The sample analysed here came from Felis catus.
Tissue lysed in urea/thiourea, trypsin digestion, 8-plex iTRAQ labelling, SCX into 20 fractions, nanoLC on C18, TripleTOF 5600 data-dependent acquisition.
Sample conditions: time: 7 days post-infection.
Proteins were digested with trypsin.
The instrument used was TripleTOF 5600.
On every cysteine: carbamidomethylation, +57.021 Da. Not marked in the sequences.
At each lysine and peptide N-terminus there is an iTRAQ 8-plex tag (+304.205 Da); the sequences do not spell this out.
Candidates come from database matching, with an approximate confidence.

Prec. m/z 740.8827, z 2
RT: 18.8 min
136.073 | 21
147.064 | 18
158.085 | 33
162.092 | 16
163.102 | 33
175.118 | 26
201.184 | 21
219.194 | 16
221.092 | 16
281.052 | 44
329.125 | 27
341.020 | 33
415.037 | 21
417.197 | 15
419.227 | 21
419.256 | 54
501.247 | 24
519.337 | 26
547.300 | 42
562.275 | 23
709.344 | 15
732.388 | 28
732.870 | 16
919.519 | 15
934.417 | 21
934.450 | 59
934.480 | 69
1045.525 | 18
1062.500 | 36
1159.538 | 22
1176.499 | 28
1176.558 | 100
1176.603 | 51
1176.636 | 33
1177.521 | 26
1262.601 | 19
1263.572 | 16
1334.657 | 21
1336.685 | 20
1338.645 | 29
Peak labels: [(175.12, "y1"), (417.20, "y3-NH3"), (419.26, "b1"), (562.28, "y4"), (709.34, "y5"), (934.45, "y7"), (1062.50, "y8")]
Interpretation: NQPQFQQMR
How sure: almost certain
Chemical formula: C56[13C]7H101N20[15N]O18S
Monoisotopic mass: 1479.7559 Da
Precursor error: -3.4 ppm
Intensity explained: 20%
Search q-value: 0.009
Organism: Felis catus
Precursor neutral mass: 1479.751 Da
Order not shown by the fragments: P3-Q4, Q6-M8